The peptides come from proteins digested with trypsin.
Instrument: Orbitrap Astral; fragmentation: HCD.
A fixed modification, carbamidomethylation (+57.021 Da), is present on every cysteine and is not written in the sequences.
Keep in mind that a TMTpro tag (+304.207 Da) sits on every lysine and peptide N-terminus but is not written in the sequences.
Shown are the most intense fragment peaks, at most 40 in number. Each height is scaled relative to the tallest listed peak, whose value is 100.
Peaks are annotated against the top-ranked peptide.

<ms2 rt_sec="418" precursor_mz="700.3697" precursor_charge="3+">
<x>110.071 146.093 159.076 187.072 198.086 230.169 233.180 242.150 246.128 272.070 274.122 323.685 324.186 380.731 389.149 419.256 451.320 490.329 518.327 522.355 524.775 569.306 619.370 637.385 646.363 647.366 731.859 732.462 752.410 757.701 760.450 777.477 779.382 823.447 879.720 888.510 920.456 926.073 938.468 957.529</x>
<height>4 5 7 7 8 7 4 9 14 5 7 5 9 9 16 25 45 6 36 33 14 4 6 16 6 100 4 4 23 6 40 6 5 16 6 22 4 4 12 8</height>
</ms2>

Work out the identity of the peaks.
451.320 (y1+); 522.355 (y2+); 637.385 (y3+); 752.410 (y4+); 823.447 (y5+); 938.468 (y6+); 419.256 (b1+); 518.327 (b2+); 647.366 (b3+); 760.450 (b4+); 888.510 (b5+); 920.456 (y6-H2O+); 490.329 (a2+); 619.370 (a3+); 732.462 (a4+); 159.076 (int(DA-CO)); 187.072 (int(DA)); 242.150 (int(LQ)); 246.128 (int(CL-CO)); 274.122 (int(CL)); 389.149 (int(CLD))

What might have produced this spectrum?
NVELQCLDADDAK
Confidence: firm
Other candidates: none

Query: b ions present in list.
b1, b2, b3, b4 and b5.

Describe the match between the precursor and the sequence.
m/z (calc) = 700.3693; error = +0.5 ppm.

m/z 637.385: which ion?
At m/z 637.385 the ion is y3+, which denotes the last 3 residues (DAK), charge 1+.

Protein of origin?
Band 3 anion transport protein (SLC4A1, P02730), residues 880 to 892.